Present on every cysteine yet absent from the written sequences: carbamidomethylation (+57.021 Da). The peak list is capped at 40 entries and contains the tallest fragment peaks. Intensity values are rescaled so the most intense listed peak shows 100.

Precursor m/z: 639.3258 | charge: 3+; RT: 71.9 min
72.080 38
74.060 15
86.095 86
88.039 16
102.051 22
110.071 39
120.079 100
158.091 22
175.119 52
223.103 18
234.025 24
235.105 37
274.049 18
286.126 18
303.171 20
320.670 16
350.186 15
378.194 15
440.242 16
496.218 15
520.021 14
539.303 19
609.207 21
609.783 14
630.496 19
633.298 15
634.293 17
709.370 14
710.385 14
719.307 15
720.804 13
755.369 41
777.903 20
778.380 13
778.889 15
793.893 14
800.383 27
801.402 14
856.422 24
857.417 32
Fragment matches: 175.119 = y1 +R, 440.242 = y3 +QH, 539.303 = y4 +V, 755.369 = y6 +DT, 378.194 = y6^2, 856.422 = y7 +T, 709.370 = y12^2, 777.903 = y13^2 +H, 800.383 = b7, 158.091 = y1-NH3, 793.893 = b14-H2O^2, 88.039 = a1, 235.105 = a2, 72.080 = immonium V, 74.060 = immonium T, 86.095 = immonium L/I, 110.071 = immonium H, 120.079 = immonium F
Possible identities:
1) DFVHTTVFITDTVQHR, probability 99%
Formula: C86H130N24O26 | Calculated mass: 1914.9588 Da | Mass error: -1.7 ppm | Matched intensity: 61% | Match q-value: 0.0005 | Protein's organism: Haloferax mediterranei | Stretches of unproven order: D1-V3, T5-V7, F8-I9, D11-T12, Q14-H15

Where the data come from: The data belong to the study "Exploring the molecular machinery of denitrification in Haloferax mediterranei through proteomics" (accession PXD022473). Sample source (organism): Haloferax mediterranei ATCC 33500. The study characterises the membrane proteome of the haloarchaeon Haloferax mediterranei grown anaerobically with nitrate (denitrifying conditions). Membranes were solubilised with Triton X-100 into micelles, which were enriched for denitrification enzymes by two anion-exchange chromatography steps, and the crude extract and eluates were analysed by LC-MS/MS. Conditions of this sample: strain: R-4 (ATCC 33500); material: membrane fraction (detergent micelles); genotype: wild type; treatment: anaerobic with 50 mM nitrate (denitrifying); time: 6 days anaerobic incubation; medium: 20% salt water with 0.5% yeast extract; extract: Triton X-100 solubilised membrane proteins; method: reversed-phase peptide LC, positive ESI QTOF, Auto MS/MS. Digest: trypsin. Fragmented by CID.